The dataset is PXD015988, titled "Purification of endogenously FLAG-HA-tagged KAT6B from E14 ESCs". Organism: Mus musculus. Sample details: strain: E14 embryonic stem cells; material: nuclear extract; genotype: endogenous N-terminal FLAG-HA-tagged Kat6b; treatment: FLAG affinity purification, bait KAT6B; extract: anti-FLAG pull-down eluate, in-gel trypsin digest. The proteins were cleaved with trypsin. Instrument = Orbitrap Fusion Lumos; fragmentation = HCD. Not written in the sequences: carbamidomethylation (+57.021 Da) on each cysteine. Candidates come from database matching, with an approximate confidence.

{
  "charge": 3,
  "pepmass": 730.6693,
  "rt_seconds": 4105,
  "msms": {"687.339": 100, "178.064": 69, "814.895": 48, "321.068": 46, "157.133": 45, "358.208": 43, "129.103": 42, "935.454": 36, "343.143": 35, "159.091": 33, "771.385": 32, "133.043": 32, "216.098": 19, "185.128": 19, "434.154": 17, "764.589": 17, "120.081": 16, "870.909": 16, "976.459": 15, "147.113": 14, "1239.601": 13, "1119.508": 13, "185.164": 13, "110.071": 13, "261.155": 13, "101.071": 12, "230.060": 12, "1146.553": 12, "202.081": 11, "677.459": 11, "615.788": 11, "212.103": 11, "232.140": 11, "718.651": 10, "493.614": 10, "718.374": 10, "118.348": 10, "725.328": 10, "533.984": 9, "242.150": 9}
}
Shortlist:
* CCLQSPSRPVDCVLCPNK, strong, 90%
Formula: C88H148N28O29S4 | Theoretical neutral mass: 2188.9850 Da | Matched intensity: 33% | Cleavages seen: 7 of 17 | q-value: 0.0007 | From protein: Bromodomain and PHD finger-containing protein 3 (Brpf3, B2KF05) | Organism: Mus musculus | Precursor neutral mass: 2188.986 Da
Ion assignments:
imm. Q	101.07
y1-H2O	129.10
a1	133.04
y1	147.11
y2	261.16
b2	321.07
y3	358.21
b3	434.15
y13^2	771.39
y14^2	814.90